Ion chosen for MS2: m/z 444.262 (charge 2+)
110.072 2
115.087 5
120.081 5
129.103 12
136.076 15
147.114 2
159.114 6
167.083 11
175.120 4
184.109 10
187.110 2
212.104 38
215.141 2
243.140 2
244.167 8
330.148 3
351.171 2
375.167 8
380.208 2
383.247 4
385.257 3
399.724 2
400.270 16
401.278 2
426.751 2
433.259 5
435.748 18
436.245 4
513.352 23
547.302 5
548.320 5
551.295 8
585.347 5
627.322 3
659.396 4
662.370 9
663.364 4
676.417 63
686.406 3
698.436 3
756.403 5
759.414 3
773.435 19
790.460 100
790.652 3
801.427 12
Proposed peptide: PNYIRPK (very high, 99%)
Modified residues: none
Formula: C41H66N12O10
Calculated mass: 886.5025 Da
Explained intensity: 74%
Observed mass: 886.509 Da
Peptide ends: one end was not made by the enzyme
Residues the ladder does not order: none
Fragment matches:
- y1, 147.114
- y2, 244.167
- y3, 400.270
- y4, 513.352
- y5, 676.417
- y6, 790.460
- b2, 212.104
- b3, 375.167
- y1-H2O, 129.103
- y5-NH3, 659.396
- y6-NH3, 773.435
- b5-NH3, 627.322
- a2, 184.109
- p-NH3^2, 435.748
- internal YIR, 433.259
- internal NYIR, 547.302
- Imm-Y, 136.076

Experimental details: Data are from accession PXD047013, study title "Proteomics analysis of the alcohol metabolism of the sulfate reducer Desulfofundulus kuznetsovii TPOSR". The sample analysed here came from Desulfofundulus sp. TPOSR. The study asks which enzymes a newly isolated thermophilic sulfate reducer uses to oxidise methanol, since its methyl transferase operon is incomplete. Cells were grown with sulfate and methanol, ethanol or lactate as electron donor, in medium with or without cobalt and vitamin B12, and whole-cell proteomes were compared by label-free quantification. Sample conditions: strain: TPOSR (DSM 110707); genome: GCF_011393055.1; material: cells; treatment: lactate (20 mM) as electron donor; time: mid-exponential phase. The digesting enzyme was trypsin. The instrument in this experiment was Orbitrap Exploris 480; ions were fragmented by HCD.